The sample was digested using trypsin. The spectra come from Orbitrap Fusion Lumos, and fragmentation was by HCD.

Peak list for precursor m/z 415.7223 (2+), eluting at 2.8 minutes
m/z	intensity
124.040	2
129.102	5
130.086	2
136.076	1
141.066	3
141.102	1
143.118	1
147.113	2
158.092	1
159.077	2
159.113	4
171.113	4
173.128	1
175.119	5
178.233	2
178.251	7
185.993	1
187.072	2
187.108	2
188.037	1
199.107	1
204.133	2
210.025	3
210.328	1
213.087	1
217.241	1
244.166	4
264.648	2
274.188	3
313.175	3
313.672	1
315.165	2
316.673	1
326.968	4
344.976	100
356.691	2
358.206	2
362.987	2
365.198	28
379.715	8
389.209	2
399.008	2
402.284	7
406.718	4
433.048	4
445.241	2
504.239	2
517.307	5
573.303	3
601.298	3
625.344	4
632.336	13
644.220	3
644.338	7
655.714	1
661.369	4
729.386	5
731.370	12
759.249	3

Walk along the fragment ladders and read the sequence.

A precursor at m/z 415.7223 with charge 2+ means a neutral mass of 829.430 Da.

From the C-terminus, the y series, with water plus one proton (19.018) as its origin:
y1 147.113: +128.095 = K
y2 244.166: +97.053 = P
y3 358.206: +114.040 = N
y4 445.241: +87.035 = S
y5 573.303: +128.062 = Q
y6 644.338: +71.035 = A
y7 731.370: +87.032 = S
Subtracting the last y ion from MH+: 99.07 = V

The peptide assignment is VSAQSNPK, for which the calculated mass is 829.429 Da.

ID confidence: 99%
Annotation:
129.102 y1-H2O
130.086 y1-NH3
147.113 y1
159.113 a2
187.108 b2
244.166 y2
358.206 y3
406.718 precursor-H2O++
445.241 y4
573.303 y5
644.338 y6
731.370 y7